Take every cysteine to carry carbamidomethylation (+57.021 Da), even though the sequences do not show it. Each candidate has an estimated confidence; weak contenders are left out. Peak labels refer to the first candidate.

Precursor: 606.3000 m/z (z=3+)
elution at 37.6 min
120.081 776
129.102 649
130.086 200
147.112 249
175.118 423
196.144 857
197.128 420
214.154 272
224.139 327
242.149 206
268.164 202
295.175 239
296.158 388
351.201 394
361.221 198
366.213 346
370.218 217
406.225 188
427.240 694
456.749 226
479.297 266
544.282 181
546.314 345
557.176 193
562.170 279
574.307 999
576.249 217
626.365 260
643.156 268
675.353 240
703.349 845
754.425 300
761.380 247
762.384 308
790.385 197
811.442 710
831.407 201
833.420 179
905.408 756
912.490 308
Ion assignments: 120.081 imm(F), 129.102 y1-18, 130.086 y1-17, 147.112 y1, 351.201 y3, 370.218 b3, 406.225 y8^2, 427.240 b4, 456.749 y9^2, 479.297 y4, 546.314 a5, 574.307 b5, 626.365 y5, 675.353 a6, 703.349 b6, 754.425 y7, 762.384 a7, 790.385 b7, 811.442 y8, 905.408 b8, 912.490 y9
Top candidate: RNVGFESDTGGAFKGFK (99%)
Chemical formula: C81H121N23O25 | Calculated monoisotopic mass: 1815.8904 Da | Matched intensity: 62% | Bond coverage: 12 of 16 | Source protein: Nuclear pore complex protein Nup50 (NUP50, Q9UKX7) | Organism: Homo sapiens | Precursor neutral mass: 1815.878 Da

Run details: The sample under study is from Homo sapiens. Enzyme used for proteolysis: trypsin. The fragmentation method was HCD.